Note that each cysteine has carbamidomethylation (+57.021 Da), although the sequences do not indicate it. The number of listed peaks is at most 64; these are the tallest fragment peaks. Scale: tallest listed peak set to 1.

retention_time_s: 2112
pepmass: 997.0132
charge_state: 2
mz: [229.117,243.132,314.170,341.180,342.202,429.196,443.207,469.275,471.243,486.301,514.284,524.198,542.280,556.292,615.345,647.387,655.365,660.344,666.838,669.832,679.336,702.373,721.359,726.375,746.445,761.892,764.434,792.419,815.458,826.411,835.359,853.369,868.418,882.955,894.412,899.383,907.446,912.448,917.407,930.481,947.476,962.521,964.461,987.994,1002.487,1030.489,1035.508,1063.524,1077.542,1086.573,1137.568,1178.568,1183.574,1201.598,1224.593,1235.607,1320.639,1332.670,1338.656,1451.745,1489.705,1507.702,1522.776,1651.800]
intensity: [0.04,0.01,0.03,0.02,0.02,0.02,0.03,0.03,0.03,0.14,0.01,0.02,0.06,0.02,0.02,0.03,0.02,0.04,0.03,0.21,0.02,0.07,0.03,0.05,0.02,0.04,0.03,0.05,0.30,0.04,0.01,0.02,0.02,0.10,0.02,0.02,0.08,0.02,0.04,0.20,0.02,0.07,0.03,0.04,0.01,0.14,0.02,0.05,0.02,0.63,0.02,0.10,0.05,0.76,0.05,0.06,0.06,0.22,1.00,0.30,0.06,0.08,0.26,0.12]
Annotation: 229.12 [b2] | 243.13 [internal-EI] | 314.17 [internal-IEA] | 342.20 [b3] | 469.28 [y4-NH3] | 471.24 [b4] | 486.30 [y4] | 514.28 [a5] | 542.28 [b5] | 615.35 [y5] | 655.37 [b6] | 669.83 [y12^2+] | 702.37 [y6] | 726.38 [y13^2+] | 761.89 [y14^2+] | 792.42 [b7] | 815.46 [y7] | 826.41 [y15^2+] | 882.96 [y16^2+] | 907.45 [b8] | 930.48 [y8] | 947.48 [y17^2+] | 964.46 [b9] | 1086.57 [y10] | 1178.57 [b11] | 1201.60 [y11] | 1320.64 [y12-H2O] | 1338.66 [y12] | 1451.75 [y13] | 1489.71 [b14-H2O] | 1522.78 [y14]
Candidate peptides:
- VEIEALHDGVDLSEPLTR [near certain]
Error: -2.3 ppm | Observed mass: 1992.012 Da

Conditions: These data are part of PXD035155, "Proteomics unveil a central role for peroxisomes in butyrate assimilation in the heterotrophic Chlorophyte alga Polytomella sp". The sample comes from Polytomella sp. SAG 198.80. Sample conditions: strain: SAG 198.80; material: cells; medium: HAP medium with acetate (1 gC/L); time: exponential growth phase. The digesting enzyme was trypsin. Tandem mass spectra were obtained on Q Exactive HF.